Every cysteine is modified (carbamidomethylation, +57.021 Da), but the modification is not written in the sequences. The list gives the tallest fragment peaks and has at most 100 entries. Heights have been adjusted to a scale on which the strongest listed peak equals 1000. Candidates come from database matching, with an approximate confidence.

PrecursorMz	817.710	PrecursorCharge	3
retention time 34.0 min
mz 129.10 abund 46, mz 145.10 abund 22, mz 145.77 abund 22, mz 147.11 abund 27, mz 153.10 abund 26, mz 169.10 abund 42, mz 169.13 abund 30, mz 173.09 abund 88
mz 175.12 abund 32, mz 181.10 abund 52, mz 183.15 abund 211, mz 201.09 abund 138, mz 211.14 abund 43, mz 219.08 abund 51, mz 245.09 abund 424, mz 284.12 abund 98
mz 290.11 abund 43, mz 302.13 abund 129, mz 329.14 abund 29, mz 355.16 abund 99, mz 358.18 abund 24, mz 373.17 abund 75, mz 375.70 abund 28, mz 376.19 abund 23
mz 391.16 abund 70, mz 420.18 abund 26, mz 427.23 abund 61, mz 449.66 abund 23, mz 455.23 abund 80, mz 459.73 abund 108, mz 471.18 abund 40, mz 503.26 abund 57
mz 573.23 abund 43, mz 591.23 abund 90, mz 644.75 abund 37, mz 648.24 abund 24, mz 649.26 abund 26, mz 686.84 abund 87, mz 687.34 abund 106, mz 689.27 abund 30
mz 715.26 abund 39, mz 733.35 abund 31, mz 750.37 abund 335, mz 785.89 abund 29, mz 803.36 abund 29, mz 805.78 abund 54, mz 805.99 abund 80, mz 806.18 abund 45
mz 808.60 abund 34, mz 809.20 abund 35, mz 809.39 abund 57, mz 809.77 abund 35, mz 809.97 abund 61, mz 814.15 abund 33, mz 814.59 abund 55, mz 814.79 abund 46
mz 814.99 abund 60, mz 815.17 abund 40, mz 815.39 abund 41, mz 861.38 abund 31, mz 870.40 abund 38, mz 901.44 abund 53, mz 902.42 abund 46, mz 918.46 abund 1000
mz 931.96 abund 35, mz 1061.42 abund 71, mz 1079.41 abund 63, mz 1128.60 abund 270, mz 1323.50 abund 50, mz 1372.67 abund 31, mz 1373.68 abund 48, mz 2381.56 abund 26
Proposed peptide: AETAW[Dioxidation]GSGDATPM[Oxidation]PLPAPTNQYK
ID confidence: speculative
What each peak is: y1-H2O (129.10); y1 (147.11); internal PA (169.10); a2 (173.09); internal PL-CO (183.15); b2 (201.09); internal PL (211.14); internal PM[Oxidation] (245.09); b3-H2O (284.12); internal AW[Dioxidation] (290.11); b3 (302.13); b4-H2O (355.16); b4 (373.17); y6(2+) (375.70); internal TAW[Dioxidation] (391.16); internal PM[Oxidation]PL (455.23); y8(2+) (459.73); b5-H2O (573.23); b5 (591.23); b6 (648.24); y12(2+) (686.84); y12(2+) M+1 (687.34); y6-NH3 (733.35); y6 (750.37); y8-NH3 (901.44); y17(2+) (902.42); y8 (918.46); b11-H2O (1061.42); b11 (1079.41); y10 (1128.60); b13 (1323.50); y12 (1372.67); y12 M+1 (1373.68)

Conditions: The origin of the sample is Caenorhabditis elegans. Recorded for this sample: material: embryos; treatment: heat stress (26 °C); extract: GFP-Trap immunoprecipitation. The peptides come from proteins digested with trypsin. Spectra from Orbitrap Exploris 480, fragmentation method HCD.